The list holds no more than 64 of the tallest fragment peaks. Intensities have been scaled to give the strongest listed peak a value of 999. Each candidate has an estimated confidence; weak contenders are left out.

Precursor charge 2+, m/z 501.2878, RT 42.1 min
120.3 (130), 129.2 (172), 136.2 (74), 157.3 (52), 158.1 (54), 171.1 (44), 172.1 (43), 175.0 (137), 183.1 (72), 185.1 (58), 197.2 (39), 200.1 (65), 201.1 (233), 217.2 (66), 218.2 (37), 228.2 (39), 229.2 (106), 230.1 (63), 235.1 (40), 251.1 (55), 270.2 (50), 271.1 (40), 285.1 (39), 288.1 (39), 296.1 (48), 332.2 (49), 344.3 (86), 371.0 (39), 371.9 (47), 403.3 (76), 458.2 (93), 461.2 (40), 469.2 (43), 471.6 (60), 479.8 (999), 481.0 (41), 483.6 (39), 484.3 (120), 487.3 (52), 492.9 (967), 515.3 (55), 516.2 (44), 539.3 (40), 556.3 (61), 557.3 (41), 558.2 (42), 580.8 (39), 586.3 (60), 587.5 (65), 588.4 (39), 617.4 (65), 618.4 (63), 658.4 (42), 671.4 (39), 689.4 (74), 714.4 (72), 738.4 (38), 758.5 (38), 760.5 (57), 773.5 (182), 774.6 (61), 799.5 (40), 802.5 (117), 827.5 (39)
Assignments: 175.0 -> y1, 689.4 -> y6, 802.5 -> y7, 200.1 -> b1, 515.3 -> b4, 586.3 -> b5, 714.4 -> b6, 827.5 -> b7, 158.1 -> y1-NH3, 671.4 -> y6-H2O, 799.5 -> a7
Best match: (+43.01)-RLAMAQIR, 85%
Modified residues: carbamylation on the N-terminus
Formula: C41H76N16O11S
Calculated mass: 1000.5600 Da
Backbone bonds with an ion: 6 of 7
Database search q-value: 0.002
Protein match: Large ribosomal subunit protein bL17 (rplQ, A9W4R4)
Organism: Methylorubrum extorquens
Precursor neutral mass: 1000.561 Da
Order not fixed by the main ion series: A3-M4

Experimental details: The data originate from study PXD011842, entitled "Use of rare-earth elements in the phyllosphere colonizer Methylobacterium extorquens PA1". Source organism: Methylorubrum extorquens PA1. Recorded for this sample: strain: PA1; material: bacterial cells. Protease for the digest: trypsin. Acquisition: HCD on Orbitrap Fusion. Fragments were measured at unit resolution, so match them within 0.5 m/z.